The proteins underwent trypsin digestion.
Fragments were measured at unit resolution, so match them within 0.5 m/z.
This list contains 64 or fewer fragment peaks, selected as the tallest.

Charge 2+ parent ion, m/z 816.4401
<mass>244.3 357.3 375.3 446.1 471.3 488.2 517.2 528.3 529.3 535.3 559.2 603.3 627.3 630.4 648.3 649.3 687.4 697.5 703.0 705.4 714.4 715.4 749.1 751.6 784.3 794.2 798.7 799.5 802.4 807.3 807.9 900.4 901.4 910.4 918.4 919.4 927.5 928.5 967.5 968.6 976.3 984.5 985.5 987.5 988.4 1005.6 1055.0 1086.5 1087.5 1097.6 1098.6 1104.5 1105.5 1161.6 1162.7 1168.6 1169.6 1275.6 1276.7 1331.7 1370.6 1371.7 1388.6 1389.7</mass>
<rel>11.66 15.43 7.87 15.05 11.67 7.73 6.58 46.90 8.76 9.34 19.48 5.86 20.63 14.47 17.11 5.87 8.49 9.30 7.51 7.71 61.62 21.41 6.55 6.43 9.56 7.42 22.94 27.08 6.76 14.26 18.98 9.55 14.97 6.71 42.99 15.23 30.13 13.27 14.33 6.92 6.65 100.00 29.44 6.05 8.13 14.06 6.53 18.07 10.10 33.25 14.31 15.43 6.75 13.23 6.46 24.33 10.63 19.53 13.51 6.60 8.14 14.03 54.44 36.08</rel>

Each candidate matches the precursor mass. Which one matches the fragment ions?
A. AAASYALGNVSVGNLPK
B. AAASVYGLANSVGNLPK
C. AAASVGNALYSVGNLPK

A fits best. Tally of matched b and y ions: 20 for A, 14 for B and 13 for C.

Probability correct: 0.99
Fragment ions:
y2 244.3
y3 357.3
y4 471.3
y5 528.3
y6 627.3
y7 714.4
y9 927.5
y10 984.5
y11 1097.6
y12 1168.6
y13 1331.7
b6 535.3
b7 648.3
b8 705.4
b10 918.4
b11 1005.6
b12 1104.5
b13 1161.6
b14 1275.6
b15 1388.6
y9-NH3 910.4
y10-NH3 967.5
b5-H2O 446.1
b6-H2O 517.2
b7-H2O 630.4
b8-H2O 687.4
b9-NH3 802.4
b10-H2O 900.4
b10-NH3 901.4
b11-H2O 987.5
b11-NH3 988.4
b12-H2O 1086.5
b15-H2O 1370.6
b15-NH3 1371.7
precursor-H2O++ 807.3
y5 13C 529.3
b7 13C 649.3
y7 13C 715.4
b10 13C 919.4
y9 13C 928.5
y10-NH3 13C 968.6
y10 13C 985.5
y11 13C 1098.6
b12 13C 1105.5
b13 13C 1162.7
y12 13C 1169.6
b14 13C 1276.7
b15 13C 1389.7